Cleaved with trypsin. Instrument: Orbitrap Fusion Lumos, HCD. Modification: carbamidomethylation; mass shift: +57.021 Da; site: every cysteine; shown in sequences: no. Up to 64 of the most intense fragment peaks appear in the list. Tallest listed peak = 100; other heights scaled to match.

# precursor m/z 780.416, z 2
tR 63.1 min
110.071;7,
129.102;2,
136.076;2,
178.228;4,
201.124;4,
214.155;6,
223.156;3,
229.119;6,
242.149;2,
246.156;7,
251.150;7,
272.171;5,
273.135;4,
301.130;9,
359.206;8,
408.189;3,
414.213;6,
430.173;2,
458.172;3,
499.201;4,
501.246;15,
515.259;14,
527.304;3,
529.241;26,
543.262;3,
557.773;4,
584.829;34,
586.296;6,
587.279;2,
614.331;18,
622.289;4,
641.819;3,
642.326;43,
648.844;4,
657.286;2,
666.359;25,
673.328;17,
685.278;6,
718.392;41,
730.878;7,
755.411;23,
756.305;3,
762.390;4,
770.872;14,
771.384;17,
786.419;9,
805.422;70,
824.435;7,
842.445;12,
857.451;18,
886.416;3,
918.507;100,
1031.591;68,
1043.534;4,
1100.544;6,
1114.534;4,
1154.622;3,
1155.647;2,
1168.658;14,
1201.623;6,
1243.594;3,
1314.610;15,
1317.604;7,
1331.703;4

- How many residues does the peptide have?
  The peptide is 13 residues long.

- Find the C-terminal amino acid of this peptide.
  Arginine [R].

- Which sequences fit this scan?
  VEYHLLSPYVSPR (0.99)

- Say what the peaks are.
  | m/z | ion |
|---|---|
| 110.071 | imm(H) |
| 136.076 | imm(Y) |
| 201.124 | a2 |
| 223.156 | int. HL-CO |
| 229.119 | b2 |
| 251.150 | int. HL |
| 272.171 | y2 |
| 273.135 | int. YH-CO |
| 301.130 | int. YH |
| 359.206 | y3 |
| 414.213 | int. YHL |
| 430.173 | int. EYH |
| 501.246 | a4 |
| 529.241 | b4 |
| 584.829 | y10++ |
| 614.331 | a5 |
| 642.326 | b5 |
| 666.359 | y11++ |
| 718.392 | y6 |
| 730.878 | y12++ |
| 755.411 | b6 |
| 805.422 | y7 |
| 824.435 | b7-H2O |
| 842.445 | b7 |
| 918.507 | y8 |
| 1031.591 | y9 |
| 1168.658 | y10 |
| 1201.623 | b10 |
| 1331.703 | y11 |

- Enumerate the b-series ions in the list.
  b2, b4, b5, b6, b7 and b10.

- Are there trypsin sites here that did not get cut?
  No site was missed.

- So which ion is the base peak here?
  m/z: 918.507 | Ion: y8 | Description: the last 8 residues (LSPYVSPR), charge 1+